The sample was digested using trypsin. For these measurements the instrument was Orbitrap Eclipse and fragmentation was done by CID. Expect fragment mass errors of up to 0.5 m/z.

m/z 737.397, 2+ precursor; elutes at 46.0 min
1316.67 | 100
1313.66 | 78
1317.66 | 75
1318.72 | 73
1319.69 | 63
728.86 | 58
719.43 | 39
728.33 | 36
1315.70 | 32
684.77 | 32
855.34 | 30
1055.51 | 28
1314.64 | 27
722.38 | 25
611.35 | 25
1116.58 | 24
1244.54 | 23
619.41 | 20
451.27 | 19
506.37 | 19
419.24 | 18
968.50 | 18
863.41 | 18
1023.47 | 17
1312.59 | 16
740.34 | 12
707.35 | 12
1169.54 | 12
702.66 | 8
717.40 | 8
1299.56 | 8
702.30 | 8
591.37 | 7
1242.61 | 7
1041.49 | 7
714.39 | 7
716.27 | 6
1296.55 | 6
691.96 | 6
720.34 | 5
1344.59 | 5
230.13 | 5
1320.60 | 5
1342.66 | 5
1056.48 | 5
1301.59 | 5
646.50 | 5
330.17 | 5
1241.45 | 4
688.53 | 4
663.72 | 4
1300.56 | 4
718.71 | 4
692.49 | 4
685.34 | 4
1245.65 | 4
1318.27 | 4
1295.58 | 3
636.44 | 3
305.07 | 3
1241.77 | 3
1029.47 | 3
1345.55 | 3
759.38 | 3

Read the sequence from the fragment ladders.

A neutral mass of 1472.779 Da follows from the precursor at m/z 737.397 with charge 2+.

y ladder, read from the C-terminal end, beginning with water plus a proton (19.018):
y1 451.27: +432.25 = K(+304.21)
y2 611.35: +160.08 = C(+57.02)
y3 740.34: +128.99 = E
y4 855.34: +115.00 = D
y5 968.50: +113.16 = L/I
y6 1055.51: +87.01 = S
Last y -> MH+ (whole peptide): 418.28 = N with the terminal +304.21

b series, N-terminal end first, starting from the mass of a proton (1.007):
b1 419.24: +418.23 = N with the terminal +304.21
b2 506.37: +87.13 = S
b3 619.41: +113.04 = L/I
b5 863.41: +244.00 = a gap that fits D + E, or F + P, or L/I + M, or M(+15.99) + P (order open)
b6 1023.47: +160.06 = C(+57.02)
Gap between the last b ion and the whole peptide (MH+, less water): 432.31 = K(+304.21)

The match is [TMTpro]-NSIDEC[Carbamidomethyl]K[TMTpro] (calculated mass 1472.779 Da). The masses do not tell L from I, so that choice is not read from the ladders.

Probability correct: 99%
Peaks accounted for:
  451.27 y1 +K[TMTpro]
  611.35 y2 +C[Carbamidomethyl]
  740.34 y3 +E
  855.34 y4 +D
  968.50 y5 +I
  1055.51 y6 +S
  419.24 b1 +[TMTpro]-N
  506.37 b2 +S
  619.41 b3 +I
  863.41 b5 +DE
  1023.47 b6 +C[Carbamidomethyl]
  722.38 y3-H2O
  717.40 b4-NH3
  591.37 a3
  728.86 p-H2O++
  1056.48 y6 M+1